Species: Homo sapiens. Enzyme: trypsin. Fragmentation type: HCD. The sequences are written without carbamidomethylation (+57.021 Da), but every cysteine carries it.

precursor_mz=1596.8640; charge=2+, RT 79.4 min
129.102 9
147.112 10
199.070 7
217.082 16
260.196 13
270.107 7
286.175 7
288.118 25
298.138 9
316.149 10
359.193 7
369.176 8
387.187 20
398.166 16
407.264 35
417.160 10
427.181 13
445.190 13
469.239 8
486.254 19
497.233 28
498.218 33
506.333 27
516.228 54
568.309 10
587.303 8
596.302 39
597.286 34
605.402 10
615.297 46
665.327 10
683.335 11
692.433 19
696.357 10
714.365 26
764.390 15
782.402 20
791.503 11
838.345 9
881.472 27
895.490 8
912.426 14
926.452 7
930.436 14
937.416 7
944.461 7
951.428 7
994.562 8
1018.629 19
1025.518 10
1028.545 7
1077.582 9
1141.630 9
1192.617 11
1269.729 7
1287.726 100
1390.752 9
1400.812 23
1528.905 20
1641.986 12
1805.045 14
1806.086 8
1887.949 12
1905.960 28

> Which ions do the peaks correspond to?
1287.73 (y12), 516.23 (b5), 615.30 (b6), 596.30 (internal-PGDQVV), 407.26 (y3), 597.29 (b6-H2O), 498.22 (b5-H2O), 1905.96 (b17), 497.23 (internal-PGDQV), 506.33 (y4), 714.37 (b7), 288.12 (internal-SEA), 1400.81 (y13), 1528.91 (y14), 387.19 (internal-VSEA), 692.43 (y6), 1018.63 (y9), 217.08 (internal-SE), 398.17 (internal-PGDQ), 1805.05 (y16), 930.44 (b9), 912.43 (b9-H2O), 427.18 (b4-H2O), 260.20 (y2), 445.19 (b4), 1887.95 (b17-H2O), 1641.99 (y15), 791.50 (y7), 1025.52 (b10-H2O), 147.11 (y1), 696.36 (b7-H2O), 316.15 (b3), 605.40 (y5), 129.10 (y1-H2O), 298.14 (b3-H2O), 587.30 (a6), 199.07 (internal-SE-H2O), 270.11 (internal-PGD), 286.18 (internal-VVS)

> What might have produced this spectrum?
EVSEAVVDTLESEYLKIPGDQVVSVVFIK (prob. 0.98)

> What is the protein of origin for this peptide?
Basement membrane-specific heparan sulfate proteoglycan core protein (HSPG2, P98160), residues 110 to 138.